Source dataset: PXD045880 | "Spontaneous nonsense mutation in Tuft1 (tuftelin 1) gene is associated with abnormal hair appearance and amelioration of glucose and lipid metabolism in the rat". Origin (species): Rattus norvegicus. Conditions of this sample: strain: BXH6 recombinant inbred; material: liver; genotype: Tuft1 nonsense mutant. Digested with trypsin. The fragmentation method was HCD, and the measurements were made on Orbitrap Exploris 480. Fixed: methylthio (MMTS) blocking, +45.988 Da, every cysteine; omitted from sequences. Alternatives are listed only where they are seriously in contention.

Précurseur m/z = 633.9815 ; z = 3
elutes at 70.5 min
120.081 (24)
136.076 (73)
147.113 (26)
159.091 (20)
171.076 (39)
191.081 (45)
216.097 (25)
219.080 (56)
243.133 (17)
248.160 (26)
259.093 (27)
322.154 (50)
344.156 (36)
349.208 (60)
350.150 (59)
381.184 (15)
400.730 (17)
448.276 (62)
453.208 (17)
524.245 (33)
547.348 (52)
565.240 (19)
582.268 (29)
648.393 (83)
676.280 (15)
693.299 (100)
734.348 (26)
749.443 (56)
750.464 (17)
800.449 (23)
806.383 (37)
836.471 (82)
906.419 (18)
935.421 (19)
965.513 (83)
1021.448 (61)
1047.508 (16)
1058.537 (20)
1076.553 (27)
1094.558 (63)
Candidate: YWSQQIEESTTVVTTK
Reliability: 0.99
Could also be: -
Mods: none | Molecular formula: C84H130N20O30 | Theoretical neutral mass: 1898.9262 Da | Source protein: Keratin, type I cytoskeletal 18 (Krt18, Q5BJY9) | Measured neutral mass: 1898.923 Da | Residues the ladder does not order: Y1-W2, S3-Q4
What each peak is: 136.076: Y immonium; 147.113: y1+; 159.091: W immonium; 216.097: int. SQ; 243.133: int. IE; 248.160: y2+; 259.093: int. EE; 322.154: a2+; 344.156: int. SQQ; 349.208: y3+; 350.150: b2+; 448.276: y4+; 547.348: y5+; 565.240: b4+; 648.393: y6+; 693.299: b5+; 749.443: y7+; 806.383: b6+; 836.471: y8+; 935.421: b7+; 965.513: y9+; 1076.553: y10-H2O+; 1094.558: y10+